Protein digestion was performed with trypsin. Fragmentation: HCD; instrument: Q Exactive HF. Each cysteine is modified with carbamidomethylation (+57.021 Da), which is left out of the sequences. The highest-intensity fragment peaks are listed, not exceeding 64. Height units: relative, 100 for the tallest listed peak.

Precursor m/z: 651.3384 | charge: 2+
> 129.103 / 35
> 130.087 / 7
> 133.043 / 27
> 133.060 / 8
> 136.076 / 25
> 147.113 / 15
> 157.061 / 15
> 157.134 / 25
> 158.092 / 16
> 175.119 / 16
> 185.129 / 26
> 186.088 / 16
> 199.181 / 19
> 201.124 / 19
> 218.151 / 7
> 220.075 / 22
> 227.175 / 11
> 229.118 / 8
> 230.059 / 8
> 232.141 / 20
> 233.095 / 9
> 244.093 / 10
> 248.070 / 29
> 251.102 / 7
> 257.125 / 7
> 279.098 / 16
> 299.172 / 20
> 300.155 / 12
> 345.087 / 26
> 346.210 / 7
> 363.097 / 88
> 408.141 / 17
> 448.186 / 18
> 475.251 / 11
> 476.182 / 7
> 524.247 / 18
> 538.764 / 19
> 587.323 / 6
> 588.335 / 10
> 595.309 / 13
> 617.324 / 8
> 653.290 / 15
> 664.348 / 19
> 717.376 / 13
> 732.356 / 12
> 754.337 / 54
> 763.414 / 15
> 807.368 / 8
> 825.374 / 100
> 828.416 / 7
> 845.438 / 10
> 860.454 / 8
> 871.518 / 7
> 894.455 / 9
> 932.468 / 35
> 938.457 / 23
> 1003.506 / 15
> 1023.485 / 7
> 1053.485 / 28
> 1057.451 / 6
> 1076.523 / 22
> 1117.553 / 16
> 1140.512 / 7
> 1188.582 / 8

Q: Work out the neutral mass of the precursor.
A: M = (m/z − 1.00728) × 2 = 1300.662 Da.

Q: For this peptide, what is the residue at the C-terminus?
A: K = lysine.

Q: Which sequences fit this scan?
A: IANASQELEQAK 99%

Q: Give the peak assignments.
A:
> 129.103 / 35 [y1-H2O]
> 130.087 / 7 [y1-NH3]
> 133.043 / 27 [unknown]
> 133.060 / 8 [unknown]
> 136.076 / 25 [unknown]
> 147.113 / 15 [y1]
> 157.061 / 15 [unknown]
> 157.134 / 25 [a2]
> 158.092 / 16 [unknown]
> 175.119 / 16 [unknown]
> 185.129 / 26 [b2]
> 186.088 / 16 [unknown]
> 199.181 / 19 [unknown]
> 201.124 / 19 [y2-NH3]
> 218.151 / 7 [y2]
> 220.075 / 22 [unknown]
> 227.175 / 11 [unknown]
> 229.118 / 8 [unknown]
> 230.059 / 8 [unknown]
> 232.141 / 20 [unknown]
> 233.095 / 9 [unknown]
> 244.093 / 10 [unknown]
> 248.070 / 29 [unknown]
> 251.102 / 7 [unknown]
> 257.125 / 7 [int. ANA]
> 279.098 / 16 [unknown]
> 299.172 / 20 [b3]
> 300.155 / 12 [unknown]
> 345.087 / 26 [unknown]
> 346.210 / 7 [y3]
> 363.097 / 88 [unknown]
> 408.141 / 17 [unknown]
> 448.186 / 18 [unknown]
> 475.251 / 11 [y4]
> 476.182 / 7 [unknown]
> 524.247 / 18 [unknown]
> 538.764 / 19 [unknown]
> 587.323 / 6 [unknown]
> 588.335 / 10 [y5]
> 595.309 / 13 [unknown]
> 617.324 / 8 [unknown]
> 653.290 / 15 [unknown]
> 664.348 / 19 [unknown]
> 717.376 / 13 [y6]
> 732.356 / 12 [unknown]
> 754.337 / 54 [unknown]
> 763.414 / 15 [unknown]
> 807.368 / 8 [unknown]
> 825.374 / 100 [unknown]
> 828.416 / 7 [y7-NH3]
> 845.438 / 10 [y7]
> 860.454 / 8 [unknown]
> 871.518 / 7 [unknown]
> 894.455 / 9 [unknown]
> 932.468 / 35 [y8]
> 938.457 / 23 [b9-H2O]
> 1003.506 / 15 [y9]
> 1023.485 / 7 [unknown]
> 1053.485 / 28 [unknown]
> 1057.451 / 6 [unknown]
> 1076.523 / 22 [unknown]
> 1117.553 / 16 [y10]
> 1140.512 / 7 [unknown]
> 1188.582 / 8 [y11]
Looks chimeric with: ILSEKDAELER, charge 2, m/z 651.85; its peaks: y1 175.12, b2 227.18, y5 617.32, y6 732.36, y7 860.45, y9 1076.52